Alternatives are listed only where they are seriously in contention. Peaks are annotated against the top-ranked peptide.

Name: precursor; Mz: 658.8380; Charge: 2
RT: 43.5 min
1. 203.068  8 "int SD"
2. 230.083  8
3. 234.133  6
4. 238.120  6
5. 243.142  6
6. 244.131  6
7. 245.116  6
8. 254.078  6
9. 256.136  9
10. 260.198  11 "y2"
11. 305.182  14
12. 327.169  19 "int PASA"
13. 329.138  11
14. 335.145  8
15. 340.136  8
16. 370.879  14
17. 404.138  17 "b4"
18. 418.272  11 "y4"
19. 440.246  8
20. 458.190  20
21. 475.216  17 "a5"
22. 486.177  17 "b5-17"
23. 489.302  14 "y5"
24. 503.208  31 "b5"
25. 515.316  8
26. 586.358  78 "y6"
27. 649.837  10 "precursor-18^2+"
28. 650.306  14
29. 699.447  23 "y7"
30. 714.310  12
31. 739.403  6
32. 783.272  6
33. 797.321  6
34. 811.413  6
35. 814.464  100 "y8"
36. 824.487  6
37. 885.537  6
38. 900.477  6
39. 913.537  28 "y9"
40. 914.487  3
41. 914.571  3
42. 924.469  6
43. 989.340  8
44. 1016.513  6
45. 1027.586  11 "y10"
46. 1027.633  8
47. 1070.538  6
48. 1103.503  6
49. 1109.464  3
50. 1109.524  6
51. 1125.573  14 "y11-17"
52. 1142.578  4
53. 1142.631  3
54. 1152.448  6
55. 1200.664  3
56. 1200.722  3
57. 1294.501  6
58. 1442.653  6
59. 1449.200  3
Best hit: SSDNVDIPASALK
Estimated probability: 0.99
Elemental formula: C55H93N15O22
Precursor mass error: -0.4 ppm
Share of listed intensity explained: 58%
Bond coverage: 8 of 12
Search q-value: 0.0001
Order taken from the database: S1-D3, S10-A11, L12-K13

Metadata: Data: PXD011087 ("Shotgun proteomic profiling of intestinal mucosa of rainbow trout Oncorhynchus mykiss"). Source species: Oncorhynchus mykiss. Recorded for this sample: material: posterior intestinal mucosa; treatment: mock exposure (sterile tryptic soya broth); time: 3 days post exposure; extract: FASP tryptic digest. Enzyme used for proteolysis: trypsin. What were the spectra measured on? TripleTOF 5600.